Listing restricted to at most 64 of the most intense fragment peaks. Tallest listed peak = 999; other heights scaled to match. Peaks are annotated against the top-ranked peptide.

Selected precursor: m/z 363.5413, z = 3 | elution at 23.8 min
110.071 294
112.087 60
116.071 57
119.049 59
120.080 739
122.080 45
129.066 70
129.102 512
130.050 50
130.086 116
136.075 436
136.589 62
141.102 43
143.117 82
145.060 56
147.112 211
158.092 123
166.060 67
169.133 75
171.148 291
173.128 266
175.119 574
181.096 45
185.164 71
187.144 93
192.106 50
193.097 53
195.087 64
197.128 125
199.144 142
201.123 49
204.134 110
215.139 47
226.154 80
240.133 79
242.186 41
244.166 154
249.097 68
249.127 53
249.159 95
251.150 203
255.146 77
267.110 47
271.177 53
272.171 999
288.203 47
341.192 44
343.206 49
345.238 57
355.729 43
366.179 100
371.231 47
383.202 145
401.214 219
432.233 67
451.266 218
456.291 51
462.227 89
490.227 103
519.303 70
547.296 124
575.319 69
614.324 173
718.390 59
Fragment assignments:
| m/z | ion |
|---|---|
| 175.119 | y1 +R |
| 272.171 | y2 +P |
| 136.589 | y2^2+ |
| 401.214 | y3 +E |
| 718.390 | y6 +FGI |
| 240.133 | y6^3+ |
| 242.186 | b2 +LK |
| 371.231 | b3 +E |
| 575.319 | b5 +FG |
| 158.092 | y1-NH3 |
| 255.146 | y2-NH3 |
| 383.202 | y3-H2O |
| 192.106 | y3-H2O^2+ |
| 112.087 | immonium R-NH3 |
| 120.080 | immonium F |
Interpretation: LKEFGIEPR, high
Elemental formula: C50H81N13O14
Theoretical neutral mass: 1087.6026 Da
Intensity explained: 38%
Neutral mass: 1087.602 Da
Order taken from the database: L1-K2, F4-G5

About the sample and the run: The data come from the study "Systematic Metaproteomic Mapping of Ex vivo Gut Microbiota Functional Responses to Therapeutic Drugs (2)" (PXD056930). Sample details: organism: human gut metagenome; material: feces (ex vivo cultured gut microbiota). Proteolysis: trypsin. Spectra were acquired by HCD fragmentation; the instrument was Orbitrap Exploris 480.